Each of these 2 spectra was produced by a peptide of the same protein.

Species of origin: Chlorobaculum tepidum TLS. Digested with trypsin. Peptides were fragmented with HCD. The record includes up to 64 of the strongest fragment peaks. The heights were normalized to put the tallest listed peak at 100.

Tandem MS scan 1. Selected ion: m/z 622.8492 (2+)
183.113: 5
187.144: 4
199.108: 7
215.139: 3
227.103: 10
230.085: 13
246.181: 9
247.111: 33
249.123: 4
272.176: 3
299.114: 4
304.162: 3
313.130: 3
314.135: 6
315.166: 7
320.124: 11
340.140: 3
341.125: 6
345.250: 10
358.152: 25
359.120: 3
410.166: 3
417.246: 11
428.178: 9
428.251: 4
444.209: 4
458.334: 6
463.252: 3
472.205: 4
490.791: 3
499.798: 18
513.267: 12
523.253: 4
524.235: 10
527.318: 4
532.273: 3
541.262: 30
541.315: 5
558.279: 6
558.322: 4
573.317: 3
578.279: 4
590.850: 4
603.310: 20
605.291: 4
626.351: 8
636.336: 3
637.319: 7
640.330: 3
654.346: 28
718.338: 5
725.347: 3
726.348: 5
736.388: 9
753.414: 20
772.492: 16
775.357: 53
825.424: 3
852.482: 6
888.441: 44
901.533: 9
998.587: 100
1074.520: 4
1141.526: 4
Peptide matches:
#1 VM(+15.99)PESNLIVVK	99%
Labelled peaks:
- 998.59: y9
- 247.11: b2
- 541.26: internal-PESNL
- 654.35: internal-PESNLI
- 499.80: y9(2+)
- 772.49: y7
- 345.25: y3
- 246.18: y2
- 901.53: y8
- 428.18: internal-PESN
- 315.17: internal-SNL
- 314.14: internal-PES
- 458.33: y4
- 541.32: y10-CH4SO(2+)
- 183.11: b2-CH4SO
- 590.85: prec-CH4SO(2+)
- 428.25: internal-SNLI
- 444.21: internal-ESNL
- 573.32: y10(2+)
- 490.79: y9-H2O(2+)
Likely interfering peptide: NGWIGDADIER, charge 2, m/z 623.30; its peaks: y2 304.16, b3 358.15, y3 417.25, y4 532.27, y5 603.31, y6 718.34, y7 775.36, y8 888.44, y9 1074.52

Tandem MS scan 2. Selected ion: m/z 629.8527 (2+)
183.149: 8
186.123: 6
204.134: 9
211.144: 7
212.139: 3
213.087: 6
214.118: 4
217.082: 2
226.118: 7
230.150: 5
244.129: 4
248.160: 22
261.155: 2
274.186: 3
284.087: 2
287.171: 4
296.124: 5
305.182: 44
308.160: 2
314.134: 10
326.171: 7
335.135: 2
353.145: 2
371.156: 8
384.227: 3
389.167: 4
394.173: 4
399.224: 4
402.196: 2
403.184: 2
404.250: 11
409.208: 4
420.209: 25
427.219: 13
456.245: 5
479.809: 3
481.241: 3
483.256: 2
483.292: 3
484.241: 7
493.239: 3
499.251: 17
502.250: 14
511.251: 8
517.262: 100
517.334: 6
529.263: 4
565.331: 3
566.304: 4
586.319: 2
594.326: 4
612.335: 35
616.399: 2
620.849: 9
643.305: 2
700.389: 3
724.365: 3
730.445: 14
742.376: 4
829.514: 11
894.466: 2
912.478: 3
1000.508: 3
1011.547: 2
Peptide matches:
#1 EGDKVNVLGVTK	99%
Labelled peaks:
- 248.16: y2
- 730.45: y7
- 829.51: y8
- 404.25: y4
- 620.85: prec-H2O(2+)
- 511.25: b5-H2O
- 517.33: y5
- 230.15: y2-H2O
- 742.38: b7
- 529.26: b5
- 565.33: y11(2+)
- 724.37: b7-H2O
- 912.48: b9
- 384.23: internal-NVLG
- 894.47: b9-H2O
- 284.09: b3-H2O
- 1011.55: b10
- 643.31: b6
- 616.40: y6

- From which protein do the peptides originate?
  Large ribosomal subunit protein uL3 (rplC, Q8KAH2).

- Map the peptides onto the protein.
  EGDKVNVLGVTK (104-115), VMPESNLIVVK (181-191).

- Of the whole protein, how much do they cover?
  They cover 23 of 209 residues (11%).